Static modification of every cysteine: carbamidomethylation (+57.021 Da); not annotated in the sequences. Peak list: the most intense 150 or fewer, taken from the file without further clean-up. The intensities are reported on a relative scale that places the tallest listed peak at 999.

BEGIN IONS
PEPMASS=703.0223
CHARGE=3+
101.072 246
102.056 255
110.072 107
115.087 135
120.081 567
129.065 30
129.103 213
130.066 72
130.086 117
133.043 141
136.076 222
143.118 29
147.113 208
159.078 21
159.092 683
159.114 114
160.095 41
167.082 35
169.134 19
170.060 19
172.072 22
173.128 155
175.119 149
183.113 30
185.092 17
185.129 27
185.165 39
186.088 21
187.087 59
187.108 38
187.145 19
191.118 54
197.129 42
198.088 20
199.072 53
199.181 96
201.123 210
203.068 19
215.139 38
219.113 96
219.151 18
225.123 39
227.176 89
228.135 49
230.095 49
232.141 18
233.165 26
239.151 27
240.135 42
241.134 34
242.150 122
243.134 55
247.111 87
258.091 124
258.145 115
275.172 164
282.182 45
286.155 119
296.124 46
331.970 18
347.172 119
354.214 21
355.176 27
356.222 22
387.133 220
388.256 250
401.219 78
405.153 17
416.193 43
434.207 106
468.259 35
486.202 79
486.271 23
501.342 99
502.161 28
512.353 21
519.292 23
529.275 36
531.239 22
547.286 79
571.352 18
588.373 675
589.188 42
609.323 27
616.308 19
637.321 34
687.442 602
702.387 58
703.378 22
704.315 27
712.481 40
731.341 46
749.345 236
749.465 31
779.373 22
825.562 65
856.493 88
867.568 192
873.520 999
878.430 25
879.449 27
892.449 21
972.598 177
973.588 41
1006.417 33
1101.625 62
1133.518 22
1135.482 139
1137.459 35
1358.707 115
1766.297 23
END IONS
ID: FAQSLSDPCEVWVSILQK - 0.99
PTMs: only the fixed ones | Chemical formula: C95H147N23O29S | Calculated mass: 2106.0456 Da | Mass error: -0.2 ppm | Intensity explained: 76% | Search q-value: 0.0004 | Organism: Trypanosoma brucei | Precursor neutral mass: 2106.045 Da | Residues whose order the peaks leave open: F1-A2, S6-D7, P8-C9
Annotated peaks: 147.113 is y1 | 275.172 is y2 | 388.256 is y3 | 501.342 is y4 | 588.373 is y5 | 687.442 is y6 | 873.520 is y7 | 972.598 is y8 | 1101.625 is y9 | 1358.707 is y11 | 219.113 is b2 | 347.172 is b3 | 434.207 is b4 | 547.286 is b5 | 749.345 is b7 | 1006.417 is b9 | 1135.482 is b10 | 129.103 is y1-H2O | 130.086 is y1-NH3 | 258.145 is y2-NH3 | 571.352 is y5-NH3 | 856.493 is y7-NH3 | 416.193 is b4-H2O | 529.275 is b5-H2O | 616.308 is b6-H2O | 731.341 is b7-H2O | 191.118 is a2 | 519.292 is a5 | 159.114 is int VS-CO | 173.128 is int SL-CO | 183.113 is int SL-H2O | 187.108 is int VS | 199.181 is int IL-CO | 201.123 is int SL | 203.068 is int SD | 227.176 is int IL | 230.095 is int PC-CO | 242.150 is int LQ | 258.091 is int PC | 286.155 is int VW | 387.133 is int PCE | 486.202 is int PCEV | 486.271 is int WVSI | 502.161 is int DPCE | 101.072 is imm. Q | 102.056 is imm. E | 120.081 is imm. F | 133.043 is imm. C(cam) | 159.092 is imm. W | 160.095 is imm. W 13C

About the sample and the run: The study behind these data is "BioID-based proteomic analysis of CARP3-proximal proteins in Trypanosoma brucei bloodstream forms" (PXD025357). The sample derives from Trypanosoma brucei. Recorded for this sample: material: cells; time: bloodstream form. Peptides were generated by digestion with trypsin. Instrument of acquisition: Q Exactive. Fragment m/z values are singly charged equivalents where a charge could be assigned, and as recorded otherwise.